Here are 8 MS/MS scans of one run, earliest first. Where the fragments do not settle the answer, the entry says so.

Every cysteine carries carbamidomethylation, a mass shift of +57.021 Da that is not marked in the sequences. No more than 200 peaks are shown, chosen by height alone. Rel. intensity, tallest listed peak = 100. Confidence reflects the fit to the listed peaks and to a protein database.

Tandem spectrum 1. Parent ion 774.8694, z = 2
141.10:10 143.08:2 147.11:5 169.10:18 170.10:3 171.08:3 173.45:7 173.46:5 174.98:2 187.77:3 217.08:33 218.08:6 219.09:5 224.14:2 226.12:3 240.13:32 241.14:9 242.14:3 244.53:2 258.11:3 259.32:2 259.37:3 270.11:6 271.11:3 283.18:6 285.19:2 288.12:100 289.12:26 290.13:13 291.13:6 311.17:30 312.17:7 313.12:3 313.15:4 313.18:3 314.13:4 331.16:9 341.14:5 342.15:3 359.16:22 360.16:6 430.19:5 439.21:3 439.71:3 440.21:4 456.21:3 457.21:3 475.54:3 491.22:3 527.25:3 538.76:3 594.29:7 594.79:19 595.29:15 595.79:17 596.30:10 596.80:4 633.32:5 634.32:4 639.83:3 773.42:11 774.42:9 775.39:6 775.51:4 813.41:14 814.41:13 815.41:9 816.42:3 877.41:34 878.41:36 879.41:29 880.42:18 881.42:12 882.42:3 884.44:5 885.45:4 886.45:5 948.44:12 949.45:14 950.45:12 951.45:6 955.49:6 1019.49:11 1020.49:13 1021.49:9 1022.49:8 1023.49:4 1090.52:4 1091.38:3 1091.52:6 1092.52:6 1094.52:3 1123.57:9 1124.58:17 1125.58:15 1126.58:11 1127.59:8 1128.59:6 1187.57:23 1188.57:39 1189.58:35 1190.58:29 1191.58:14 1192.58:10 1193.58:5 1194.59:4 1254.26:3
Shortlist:
  TDAAPAAAPM[Oxidation]TQQEK as its M+3 isotope (99%)
Residues the ladder does not order: T1-D2, P9-M10, T11-E14
Peak assignments:
  288.12 b3
  1188.57 y11 M+1
  878.41 y7 M+1
  1189.58 y11 M+2
  877.41 y7
  217.08 b2
  240.13 int(AAP)
  311.17 int(AAPA)
  879.41 y7 M+2
  1190.58 y11 M+3
  289.12 b3 M+1
  1187.57 y11
  359.16 b4
  594.79 y11(2+) M+1
  880.42 y7 M+3
  169.10 int(AP)
  1124.58 y11-CH4SO M+1
  595.79 y11(2+) M+3
  595.29 y11(2+) M+2
  1125.58 y11-CH4SO M+2
  813.41 y7-CH4SO
  949.45 y8 M+1
  1020.49 y9 M+1
  814.41 y7-CH4SO M+1
  950.45 y8 M+2
  948.44 y8
  1019.49 y9
  1126.58 y11-CH4SO M+3
  141.10 int(AP-CO)
  331.16 a4
  815.41 y7-CH4SO M+2
  1021.49 y9 M+2
  241.14 int(AAP) M+1
  1123.57 y11-CH4SO
  1022.49 y9 M+3
  312.17 int(AAPA) M+1
  594.29 y11(2+)
  951.45 y8 M+3
  218.08 b2 M+1
  360.16 b4 M+1
  1091.52 y10 M+1
  1092.52 y10 M+2
  270.11 b3-H2O
  955.49 y9-CH4SO
  886.45 y8-CH4SO M+2
  884.44 y8-CH4SO
  341.14 b4-H2O
  147.11 y1
  633.32 y5
  885.45 y8-CH4SO M+1
  1090.52 y10
  440.21 y7(2+) M+2
  456.21 b5
  258.11 int(QE)
  527.25 b6
  242.14 int(AAP) M+2
  816.42 y7-CH4SO M+3
  170.10 int(AP) M+1
  439.71 y7(2+) M+1
  439.21 y7(2+)
  342.15 b4-H2O M+1
  313.18 int(AAPA) M+2
  143.08 int(AA)

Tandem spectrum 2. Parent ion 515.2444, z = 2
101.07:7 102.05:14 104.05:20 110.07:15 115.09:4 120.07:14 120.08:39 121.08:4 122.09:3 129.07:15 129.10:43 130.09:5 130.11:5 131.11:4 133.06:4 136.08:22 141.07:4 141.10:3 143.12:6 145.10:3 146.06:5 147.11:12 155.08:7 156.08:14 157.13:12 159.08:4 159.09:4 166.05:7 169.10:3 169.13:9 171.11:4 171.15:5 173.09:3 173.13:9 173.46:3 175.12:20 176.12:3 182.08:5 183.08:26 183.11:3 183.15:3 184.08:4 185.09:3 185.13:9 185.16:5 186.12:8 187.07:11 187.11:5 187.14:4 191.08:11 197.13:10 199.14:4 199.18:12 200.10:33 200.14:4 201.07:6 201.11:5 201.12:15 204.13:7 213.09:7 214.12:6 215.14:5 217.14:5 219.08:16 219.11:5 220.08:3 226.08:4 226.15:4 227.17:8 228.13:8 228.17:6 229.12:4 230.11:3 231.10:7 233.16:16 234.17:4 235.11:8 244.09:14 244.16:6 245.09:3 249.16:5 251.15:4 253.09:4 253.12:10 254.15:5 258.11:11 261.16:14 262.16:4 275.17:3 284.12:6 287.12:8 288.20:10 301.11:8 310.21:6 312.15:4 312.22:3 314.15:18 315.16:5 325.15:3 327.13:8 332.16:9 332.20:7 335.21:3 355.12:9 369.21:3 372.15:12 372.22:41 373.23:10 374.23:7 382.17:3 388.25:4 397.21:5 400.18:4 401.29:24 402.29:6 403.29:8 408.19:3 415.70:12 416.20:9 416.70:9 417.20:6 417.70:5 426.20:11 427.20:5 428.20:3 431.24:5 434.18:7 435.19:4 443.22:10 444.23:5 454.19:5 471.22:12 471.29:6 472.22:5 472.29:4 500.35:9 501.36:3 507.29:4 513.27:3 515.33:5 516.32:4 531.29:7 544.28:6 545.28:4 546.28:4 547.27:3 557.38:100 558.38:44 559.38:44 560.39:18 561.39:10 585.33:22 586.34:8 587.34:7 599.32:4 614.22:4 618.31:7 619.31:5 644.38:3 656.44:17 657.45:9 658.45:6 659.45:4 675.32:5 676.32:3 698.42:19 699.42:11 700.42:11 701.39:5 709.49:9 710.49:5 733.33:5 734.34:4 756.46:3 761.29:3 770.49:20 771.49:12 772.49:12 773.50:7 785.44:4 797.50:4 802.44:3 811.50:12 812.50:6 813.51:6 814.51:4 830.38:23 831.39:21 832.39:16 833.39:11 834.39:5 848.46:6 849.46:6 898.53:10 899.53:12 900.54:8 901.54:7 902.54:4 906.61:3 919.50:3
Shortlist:
  AQPDALFMH (80%)
Peak assignments:
  120.08 Imm-F
  200.10 b2
  183.08 b2-NH3
  830.38 y7
  831.39 y7 M+1
  104.05 Imm-M
  832.39 y7 M+2
  110.07 Imm-H
  156.08 y1
  415.70 y7(2+)
  833.39 y7 M+3
  416.20 y7(2+) M+1
  416.70 y7(2+) M+2
  287.12 y2
  101.07 Imm-Q
  434.18 y3
  618.31 y5
  417.20 y7(2+) M+3
  201.11 b2 M+1
  733.33 y6
  619.31 y5 M+1
  734.34 y6 M+1
  184.08 b2-NH3 M+1
  435.19 y3 M+1
  121.08 Imm-F M+1
  547.27 y4

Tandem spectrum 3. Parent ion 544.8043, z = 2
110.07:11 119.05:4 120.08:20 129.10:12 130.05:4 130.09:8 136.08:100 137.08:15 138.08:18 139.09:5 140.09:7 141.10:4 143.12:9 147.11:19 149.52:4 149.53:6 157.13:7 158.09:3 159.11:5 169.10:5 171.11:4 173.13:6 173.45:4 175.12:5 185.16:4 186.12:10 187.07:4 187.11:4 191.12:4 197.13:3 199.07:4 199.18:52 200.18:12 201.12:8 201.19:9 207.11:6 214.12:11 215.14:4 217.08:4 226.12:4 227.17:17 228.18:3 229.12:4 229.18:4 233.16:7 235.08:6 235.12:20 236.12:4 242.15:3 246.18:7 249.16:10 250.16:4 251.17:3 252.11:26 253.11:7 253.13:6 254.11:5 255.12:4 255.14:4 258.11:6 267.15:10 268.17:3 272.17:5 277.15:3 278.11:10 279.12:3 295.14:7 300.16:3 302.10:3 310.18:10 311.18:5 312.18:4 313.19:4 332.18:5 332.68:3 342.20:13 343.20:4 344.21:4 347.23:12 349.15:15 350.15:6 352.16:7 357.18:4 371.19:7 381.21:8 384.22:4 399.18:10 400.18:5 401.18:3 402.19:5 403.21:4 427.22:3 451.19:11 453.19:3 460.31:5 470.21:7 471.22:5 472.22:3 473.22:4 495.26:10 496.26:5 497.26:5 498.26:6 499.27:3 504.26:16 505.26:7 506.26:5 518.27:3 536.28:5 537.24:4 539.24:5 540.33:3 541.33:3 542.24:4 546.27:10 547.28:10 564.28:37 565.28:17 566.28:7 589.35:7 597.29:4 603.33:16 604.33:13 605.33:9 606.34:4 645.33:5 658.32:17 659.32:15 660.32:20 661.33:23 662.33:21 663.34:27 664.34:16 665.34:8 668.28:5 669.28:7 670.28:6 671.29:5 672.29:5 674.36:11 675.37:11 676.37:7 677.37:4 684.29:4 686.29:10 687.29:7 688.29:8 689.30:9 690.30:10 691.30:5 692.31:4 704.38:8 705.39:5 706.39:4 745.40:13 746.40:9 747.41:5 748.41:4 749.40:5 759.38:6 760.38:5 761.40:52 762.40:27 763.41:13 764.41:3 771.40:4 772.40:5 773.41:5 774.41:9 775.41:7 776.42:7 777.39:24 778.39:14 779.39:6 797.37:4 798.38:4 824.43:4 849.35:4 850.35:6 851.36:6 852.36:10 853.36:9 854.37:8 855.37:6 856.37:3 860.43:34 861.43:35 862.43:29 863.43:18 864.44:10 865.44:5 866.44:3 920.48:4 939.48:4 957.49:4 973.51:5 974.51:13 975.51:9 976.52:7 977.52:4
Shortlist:
  LLDAAVTMPR as its M+2 isotope (99%)
Residues the ladder does not order: none
Peak assignments:
  199.18 a2
  861.43 y8 M+1
  860.43 y8
  862.43 y8 M+2
  863.43 y8 M+3
  227.17 b2
  504.26 y4
  603.33 y5
  974.51 y9 M+1
  342.20 b3
  604.33 y5 M+1
  745.40 y7
  200.18 a2 M+1
  675.37 y6 M+1
  674.36 y6
  975.51 y9 M+2
  605.33 y5 M+2
  746.40 y7 M+1
  505.26 y4 M+1
  976.52 y9 M+3
  676.37 y6 M+2
  272.17 y2
  175.12 y1
  973.51 y9
  506.26 y4 M+2
  747.41 y7 M+2
  748.41 y7 M+3
  255.14 y2-NH3
  403.21 y3
  606.34 y5 M+3
  343.20 b3 M+1
  677.37 y6 M+3
  228.18 b2 M+1
  158.09 y1-NH3

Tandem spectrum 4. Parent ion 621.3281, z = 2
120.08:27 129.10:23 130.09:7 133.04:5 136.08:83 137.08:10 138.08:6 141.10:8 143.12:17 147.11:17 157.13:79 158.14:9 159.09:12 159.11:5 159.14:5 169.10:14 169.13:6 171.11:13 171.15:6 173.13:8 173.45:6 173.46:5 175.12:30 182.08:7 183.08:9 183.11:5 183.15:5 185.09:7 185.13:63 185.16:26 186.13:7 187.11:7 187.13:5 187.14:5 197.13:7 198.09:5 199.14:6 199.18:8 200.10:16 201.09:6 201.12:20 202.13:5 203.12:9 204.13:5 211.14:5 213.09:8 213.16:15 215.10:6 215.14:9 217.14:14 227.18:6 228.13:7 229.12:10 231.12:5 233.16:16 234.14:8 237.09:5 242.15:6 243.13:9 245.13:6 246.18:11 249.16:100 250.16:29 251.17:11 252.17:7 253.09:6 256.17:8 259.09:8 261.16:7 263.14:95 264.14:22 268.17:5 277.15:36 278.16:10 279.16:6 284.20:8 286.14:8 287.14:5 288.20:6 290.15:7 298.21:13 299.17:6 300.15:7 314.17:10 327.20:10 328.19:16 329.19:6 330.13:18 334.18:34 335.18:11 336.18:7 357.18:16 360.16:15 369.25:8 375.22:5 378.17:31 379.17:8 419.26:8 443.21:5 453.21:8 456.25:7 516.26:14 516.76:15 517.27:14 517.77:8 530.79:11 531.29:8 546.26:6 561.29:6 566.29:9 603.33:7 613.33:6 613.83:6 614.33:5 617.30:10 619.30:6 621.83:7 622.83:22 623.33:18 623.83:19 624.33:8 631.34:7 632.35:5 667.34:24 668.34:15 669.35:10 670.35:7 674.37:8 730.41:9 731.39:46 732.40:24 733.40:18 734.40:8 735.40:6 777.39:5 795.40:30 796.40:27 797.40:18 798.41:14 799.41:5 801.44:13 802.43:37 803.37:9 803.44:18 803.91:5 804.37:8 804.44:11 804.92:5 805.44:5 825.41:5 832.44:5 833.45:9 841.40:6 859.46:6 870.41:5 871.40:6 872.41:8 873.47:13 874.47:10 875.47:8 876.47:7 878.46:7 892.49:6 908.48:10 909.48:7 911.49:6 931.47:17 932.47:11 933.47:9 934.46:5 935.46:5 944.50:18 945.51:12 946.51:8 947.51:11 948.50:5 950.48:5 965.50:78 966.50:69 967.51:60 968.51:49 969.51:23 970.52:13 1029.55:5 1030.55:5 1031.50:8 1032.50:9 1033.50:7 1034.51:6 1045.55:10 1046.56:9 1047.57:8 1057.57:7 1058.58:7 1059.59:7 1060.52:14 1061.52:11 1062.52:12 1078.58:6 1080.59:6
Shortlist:
  YLGLQTLYDR (99%)
Residues the ladder does not order: none
Peak assignments:
  249.16 a2
  136.08 Imm-Y
  965.50 y8
  966.50 y8 M+1
  967.51 y8 M+2
  968.51 y8 M+3
  277.15 b2
  334.18 b3
  175.12 y1
  795.40 y6
  250.16 a2 M+1
  796.40 y6 M+1
  667.34 y5
  797.40 y6 M+2
  668.34 y5 M+1
  798.41 y6 M+3
  530.79 y9-H2O(2+)
  251.17 a2 M+2
  335.18 b3 M+1
  908.48 y7
  278.16 b2 M+1
  669.35 y5 M+2
  137.08 Imm-Y M+1
  566.29 y4
  284.20 int(LGL)
  531.29 y9-H2O(2+) M+1
  453.21 y3
  290.15 y2
  670.35 y5 M+3
  909.48 y7 M+1
  299.17 int(GLQ)
  1078.58 y9
  777.39 y6-H2O

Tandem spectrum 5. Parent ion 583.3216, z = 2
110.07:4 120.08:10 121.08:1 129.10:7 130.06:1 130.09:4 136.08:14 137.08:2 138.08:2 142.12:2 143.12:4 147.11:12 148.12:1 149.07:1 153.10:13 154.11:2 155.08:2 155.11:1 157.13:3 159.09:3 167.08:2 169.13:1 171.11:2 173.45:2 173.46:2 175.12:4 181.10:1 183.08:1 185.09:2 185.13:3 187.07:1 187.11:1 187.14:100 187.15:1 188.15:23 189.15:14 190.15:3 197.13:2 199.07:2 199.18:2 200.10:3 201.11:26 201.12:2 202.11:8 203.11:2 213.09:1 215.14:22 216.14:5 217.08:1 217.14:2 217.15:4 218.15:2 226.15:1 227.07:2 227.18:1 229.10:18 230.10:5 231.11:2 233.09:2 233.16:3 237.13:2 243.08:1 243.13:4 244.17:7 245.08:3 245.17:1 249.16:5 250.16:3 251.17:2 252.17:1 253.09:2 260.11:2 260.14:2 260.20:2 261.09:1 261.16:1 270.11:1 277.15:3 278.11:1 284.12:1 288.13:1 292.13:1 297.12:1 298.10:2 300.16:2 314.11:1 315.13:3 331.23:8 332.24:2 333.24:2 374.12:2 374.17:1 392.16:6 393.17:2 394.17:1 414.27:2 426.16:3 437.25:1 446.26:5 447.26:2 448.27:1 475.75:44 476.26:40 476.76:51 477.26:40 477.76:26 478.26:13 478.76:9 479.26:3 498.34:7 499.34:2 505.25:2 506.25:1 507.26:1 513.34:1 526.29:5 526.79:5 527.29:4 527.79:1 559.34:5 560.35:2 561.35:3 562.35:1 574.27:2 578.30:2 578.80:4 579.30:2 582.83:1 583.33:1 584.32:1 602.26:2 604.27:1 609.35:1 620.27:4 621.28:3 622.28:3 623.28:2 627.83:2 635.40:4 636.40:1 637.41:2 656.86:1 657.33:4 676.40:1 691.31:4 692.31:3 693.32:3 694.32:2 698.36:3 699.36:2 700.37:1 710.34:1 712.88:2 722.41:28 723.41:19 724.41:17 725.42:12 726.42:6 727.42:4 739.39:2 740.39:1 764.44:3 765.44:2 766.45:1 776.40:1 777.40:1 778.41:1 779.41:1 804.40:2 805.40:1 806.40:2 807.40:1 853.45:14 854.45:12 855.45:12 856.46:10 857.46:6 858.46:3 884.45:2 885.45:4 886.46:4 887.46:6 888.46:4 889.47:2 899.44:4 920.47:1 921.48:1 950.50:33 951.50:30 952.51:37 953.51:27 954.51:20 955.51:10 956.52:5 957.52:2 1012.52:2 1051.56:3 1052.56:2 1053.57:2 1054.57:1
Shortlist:
  TLPMYLDALK as its M+1 isotope (99%)
Residues the ladder does not order: T1-L2
Peak assignments:
  187.14 a2
  475.75 y8(2+)
  476.26 y8(2+) M+1
  950.50 y8
  951.50 y8 M+1
  722.41 y6
  201.11 int(PM-CO)
  188.15 a2 M+1
  215.14 b2
  723.41 y6 M+1
  229.10 int(PM)
  724.41 y6 M+2
  853.45 y7
  136.08 Imm-Y
  725.42 y6 M+3
  855.45 y7 M+2
  854.45 y7 M+1
  147.11 y1
  856.46 y7 M+3
  331.23 y3
  202.11 int(PM-CO) M+1
  129.10 y1-H2O
  392.16 int(PMY)
  249.16 int(YL-CO)
  216.14 b2 M+1
  230.10 int(PM) M+1
  559.34 y5
  446.26 y4
  691.31 int(PMYLDA)
  620.27 int(PMYLD)
  130.09 y1-NH3
  621.28 int(PMYLD) M+1
  692.31 int(PMYLDA) M+1
  157.13 int(AL-CO)
  693.32 int(PMYLDA) M+2
  277.15 int(YL)
  185.13 int(AL)
  332.24 y3 M+1
  203.11 int(PM-CO) M+2
  560.35 y5 M+1
  694.32 int(PMYLDA) M+3
  260.20 y2
  137.08 Imm-Y M+1
  197.13 b2-H2O
  393.17 int(PMY) M+1
  300.16 int(LDA)
  447.26 y4 M+1
  505.25 int(LPMY)
  148.12 y1 M+1
  187.07 int(DA)
  506.25 int(LPMY) M+1

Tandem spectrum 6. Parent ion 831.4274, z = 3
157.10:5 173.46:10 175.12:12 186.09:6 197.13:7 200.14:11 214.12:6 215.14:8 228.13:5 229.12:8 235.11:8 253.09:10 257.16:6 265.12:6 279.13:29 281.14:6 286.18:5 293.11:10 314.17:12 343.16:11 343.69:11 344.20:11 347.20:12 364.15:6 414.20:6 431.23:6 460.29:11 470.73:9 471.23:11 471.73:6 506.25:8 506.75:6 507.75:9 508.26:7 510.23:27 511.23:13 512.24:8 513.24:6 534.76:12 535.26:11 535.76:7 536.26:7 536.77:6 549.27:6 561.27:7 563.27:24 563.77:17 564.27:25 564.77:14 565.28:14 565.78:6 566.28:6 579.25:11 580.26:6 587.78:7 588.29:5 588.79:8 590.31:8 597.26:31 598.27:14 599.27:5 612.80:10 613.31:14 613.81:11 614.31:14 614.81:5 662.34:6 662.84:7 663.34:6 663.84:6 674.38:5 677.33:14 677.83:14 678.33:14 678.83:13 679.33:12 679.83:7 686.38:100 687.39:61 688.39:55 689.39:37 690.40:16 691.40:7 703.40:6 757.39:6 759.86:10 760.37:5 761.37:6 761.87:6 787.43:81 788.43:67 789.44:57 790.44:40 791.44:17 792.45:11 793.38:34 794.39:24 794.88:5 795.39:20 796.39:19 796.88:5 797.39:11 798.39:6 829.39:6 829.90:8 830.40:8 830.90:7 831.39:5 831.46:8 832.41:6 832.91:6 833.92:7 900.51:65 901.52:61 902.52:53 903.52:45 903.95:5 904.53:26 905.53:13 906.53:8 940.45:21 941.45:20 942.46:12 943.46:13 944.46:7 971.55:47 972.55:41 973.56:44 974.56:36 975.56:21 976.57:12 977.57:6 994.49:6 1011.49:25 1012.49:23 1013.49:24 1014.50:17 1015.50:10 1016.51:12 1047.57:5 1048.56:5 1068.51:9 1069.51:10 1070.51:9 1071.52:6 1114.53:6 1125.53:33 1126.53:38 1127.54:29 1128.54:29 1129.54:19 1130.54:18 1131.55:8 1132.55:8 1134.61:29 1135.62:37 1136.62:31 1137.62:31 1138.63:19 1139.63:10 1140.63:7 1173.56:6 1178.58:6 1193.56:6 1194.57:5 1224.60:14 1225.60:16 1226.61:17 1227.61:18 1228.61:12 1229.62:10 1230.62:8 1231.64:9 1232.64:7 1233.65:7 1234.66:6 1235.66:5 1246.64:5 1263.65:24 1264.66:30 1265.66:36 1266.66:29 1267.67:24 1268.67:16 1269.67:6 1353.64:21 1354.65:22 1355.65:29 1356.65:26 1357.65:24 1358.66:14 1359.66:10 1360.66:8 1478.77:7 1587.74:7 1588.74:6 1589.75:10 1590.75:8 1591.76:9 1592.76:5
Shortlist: unidentified

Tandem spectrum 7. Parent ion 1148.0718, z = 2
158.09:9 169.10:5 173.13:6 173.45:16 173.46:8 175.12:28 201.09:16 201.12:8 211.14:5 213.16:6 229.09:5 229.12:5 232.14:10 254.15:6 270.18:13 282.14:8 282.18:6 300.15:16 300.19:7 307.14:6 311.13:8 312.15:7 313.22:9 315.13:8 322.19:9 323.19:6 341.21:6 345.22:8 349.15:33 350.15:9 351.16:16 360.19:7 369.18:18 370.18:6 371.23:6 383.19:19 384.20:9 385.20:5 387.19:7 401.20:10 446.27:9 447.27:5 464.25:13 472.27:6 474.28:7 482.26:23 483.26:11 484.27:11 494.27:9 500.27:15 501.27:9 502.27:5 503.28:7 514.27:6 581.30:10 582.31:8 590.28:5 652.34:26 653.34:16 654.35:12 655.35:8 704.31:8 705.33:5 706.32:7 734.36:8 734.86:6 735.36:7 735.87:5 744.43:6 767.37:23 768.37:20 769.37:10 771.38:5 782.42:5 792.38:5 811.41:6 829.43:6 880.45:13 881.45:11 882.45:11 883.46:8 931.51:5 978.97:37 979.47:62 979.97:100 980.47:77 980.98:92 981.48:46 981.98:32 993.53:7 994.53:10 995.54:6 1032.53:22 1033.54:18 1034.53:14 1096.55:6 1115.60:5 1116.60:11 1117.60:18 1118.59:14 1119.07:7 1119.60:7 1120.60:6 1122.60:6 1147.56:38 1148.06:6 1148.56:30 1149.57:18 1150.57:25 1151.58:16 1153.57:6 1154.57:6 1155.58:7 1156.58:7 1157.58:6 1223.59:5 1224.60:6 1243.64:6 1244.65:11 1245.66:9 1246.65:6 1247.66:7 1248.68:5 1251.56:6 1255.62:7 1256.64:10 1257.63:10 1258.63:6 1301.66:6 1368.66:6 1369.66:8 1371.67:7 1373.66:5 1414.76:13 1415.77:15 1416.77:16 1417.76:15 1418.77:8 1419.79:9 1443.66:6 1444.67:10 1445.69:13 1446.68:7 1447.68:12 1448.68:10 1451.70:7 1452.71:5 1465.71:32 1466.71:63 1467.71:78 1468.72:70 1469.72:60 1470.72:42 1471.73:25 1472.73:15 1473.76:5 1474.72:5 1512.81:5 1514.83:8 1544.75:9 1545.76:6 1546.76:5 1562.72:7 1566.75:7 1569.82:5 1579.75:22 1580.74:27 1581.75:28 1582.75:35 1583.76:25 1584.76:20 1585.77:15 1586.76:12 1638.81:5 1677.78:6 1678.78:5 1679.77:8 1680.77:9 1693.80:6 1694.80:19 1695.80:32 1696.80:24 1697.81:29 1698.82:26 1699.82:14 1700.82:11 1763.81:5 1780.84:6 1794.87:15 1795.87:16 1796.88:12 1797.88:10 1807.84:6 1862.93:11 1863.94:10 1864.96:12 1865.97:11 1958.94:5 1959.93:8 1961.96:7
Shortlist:
  EAVSLVDNPNTCIIDASTAFR as its M+2 isotope (90%)
Residues the ladder does not order: E1-A2, V6-D7, N10-T11, T18-A19
Peak assignments:
  1467.71 y13 M+2
  1468.72 y13 M+3
  1466.71 y13 M+1
  1582.75 y14 M+3
  1695.80 b16-NH3
  1465.71 y13
  1697.81 b16-NH3 M+2
  175.12 y1
  1581.75 y14 M+2
  1580.74 y14 M+1
  652.34 y6
  1698.82 b16-NH3 M+3
  1696.80 b16-NH3 M+1
  482.26 b5-H2O
  767.37 y7
  1579.75 y14
  768.37 y7 M+1
  369.18 b4-H2O
  201.09 b2
  300.15 b3
  653.34 y6 M+1
  500.27 b5
  880.45 y8
  654.35 y6 M+2
  881.45 y8 M+1
  882.45 y8 M+2
  483.26 b5-H2O M+1
  581.30 y5
  769.37 y7 M+2
  994.53 y9 M+1
  158.09 y1-NH3
  322.19 y2
  494.27 y4
  501.27 b5 M+1
  282.14 b3-H2O
  655.35 y6 M+3
  1369.66 y12 M+1
  582.31 y5 M+1
  993.53 y9
  300.19 int(VSL)
  1562.72 y14-NH3
  387.19 b4
  371.23 int(AVSL)
  472.27 a5
  995.54 y9 M+2
  1368.66 y12
  1154.57 y10 M+1
  282.18 int(VSL-H2O)
  370.18 b4-H2O M+1
  1153.57 y10
  502.27 b5 M+2

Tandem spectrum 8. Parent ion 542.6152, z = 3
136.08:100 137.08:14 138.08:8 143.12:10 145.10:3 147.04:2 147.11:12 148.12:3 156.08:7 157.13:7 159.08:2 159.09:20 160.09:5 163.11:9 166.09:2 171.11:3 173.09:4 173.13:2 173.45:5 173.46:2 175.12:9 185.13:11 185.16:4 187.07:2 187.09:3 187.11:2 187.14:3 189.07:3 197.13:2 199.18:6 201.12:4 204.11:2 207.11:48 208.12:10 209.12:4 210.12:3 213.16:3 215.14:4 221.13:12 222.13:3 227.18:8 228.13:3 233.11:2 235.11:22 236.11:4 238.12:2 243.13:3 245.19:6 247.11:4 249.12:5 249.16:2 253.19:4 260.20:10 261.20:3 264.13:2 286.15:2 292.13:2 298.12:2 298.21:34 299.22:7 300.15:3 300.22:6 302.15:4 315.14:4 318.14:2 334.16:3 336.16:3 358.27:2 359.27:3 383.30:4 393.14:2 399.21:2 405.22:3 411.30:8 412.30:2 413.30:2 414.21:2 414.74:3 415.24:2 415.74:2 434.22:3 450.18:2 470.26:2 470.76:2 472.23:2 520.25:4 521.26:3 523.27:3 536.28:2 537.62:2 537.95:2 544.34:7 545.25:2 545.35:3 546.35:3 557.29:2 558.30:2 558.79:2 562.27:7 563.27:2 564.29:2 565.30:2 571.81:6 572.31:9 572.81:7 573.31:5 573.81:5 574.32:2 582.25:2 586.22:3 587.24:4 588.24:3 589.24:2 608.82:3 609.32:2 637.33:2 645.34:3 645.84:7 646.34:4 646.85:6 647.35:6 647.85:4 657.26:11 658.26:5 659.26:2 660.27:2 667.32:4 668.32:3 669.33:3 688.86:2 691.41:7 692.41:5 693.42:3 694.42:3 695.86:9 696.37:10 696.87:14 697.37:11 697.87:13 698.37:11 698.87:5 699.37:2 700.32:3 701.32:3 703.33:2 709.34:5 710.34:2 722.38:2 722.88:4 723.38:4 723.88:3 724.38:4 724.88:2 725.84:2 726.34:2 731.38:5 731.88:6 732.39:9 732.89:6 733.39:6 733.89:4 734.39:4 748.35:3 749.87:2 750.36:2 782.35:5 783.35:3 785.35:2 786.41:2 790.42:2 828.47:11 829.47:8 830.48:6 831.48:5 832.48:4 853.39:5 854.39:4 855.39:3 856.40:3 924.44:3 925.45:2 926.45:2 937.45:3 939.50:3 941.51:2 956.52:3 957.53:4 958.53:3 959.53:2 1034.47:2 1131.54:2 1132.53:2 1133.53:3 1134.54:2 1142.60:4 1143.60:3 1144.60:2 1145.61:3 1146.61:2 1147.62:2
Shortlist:
  YATFWQHFGQVLK as its M+1 isotope (99%)
Residues the ladder does not order: G9-Q10
Peak assignments:
  136.08 Imm-Y
  207.11 a2
  235.11 b2
  159.09 Imm-W
  137.08 Imm-Y M+1
  696.87 y11(2+) M+2
  221.13 int(TF-CO)
  147.11 y1
  828.47 y7
  697.37 y11(2+) M+3
  260.20 y2
  208.12 a2 M+1
  696.37 y11(2+) M+1
  732.39 y12(2+) M+2
  572.31 y9(2+) M+1
  695.86 y11(2+)
  829.47 y7 M+1
  691.41 y6
  645.84 y10(2+) M+1
  544.34 y5
  572.81 y9(2+) M+2
  732.89 y12(2+) M+3
  731.88 y12(2+) M+1
  571.81 y9(2+)
  830.48 y7 M+2
  646.85 y10(2+) M+3
  831.48 y7 M+3
  249.12 int(TF)
  573.31 y9(2+) M+3
  692.41 y6 M+1
  731.38 y12(2+)
  160.09 Imm-W M+1
  315.14 int(WQ)
  646.34 y10(2+) M+2
  236.11 b2 M+1
  724.38 y12-NH3(2+) M+3
  723.38 y12-NH3(2+) M+1
  173.09 int(AT)
  957.53 y8 M+1
  185.16 int(VL-CO)
  722.88 y12-NH3(2+)
  1142.60 y9
  693.42 y6 M+2
  645.34 y10(2+)
  1145.61 y9 M+3
  359.27 y3
  723.88 y12-NH3(2+) M+2
  958.53 y8 M+2
  336.16 b3
  213.16 int(VL)
  222.13 int(TF-CO) M+1
  228.13 int(QV)
  694.42 y6 M+3
  1143.60 y9 M+1
  414.74 y7(2+)
  261.20 y2 M+1
  334.16 int(FW)
  545.35 y5 M+1
  145.10 int(AT-CO)
  939.50 y8-NH3
  148.12 y1 M+1
  956.52 y8
  1144.60 y9 M+2
  722.38 y12-H2O(2+)
  415.24 y7(2+) M+1
  959.53 y8 M+3
  536.28 precursor-H2O(3+)
  318.14 b3-H2O

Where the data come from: The protease used was trypsin. Data were collected with HCD fragmentation on Orbitrap Fusion.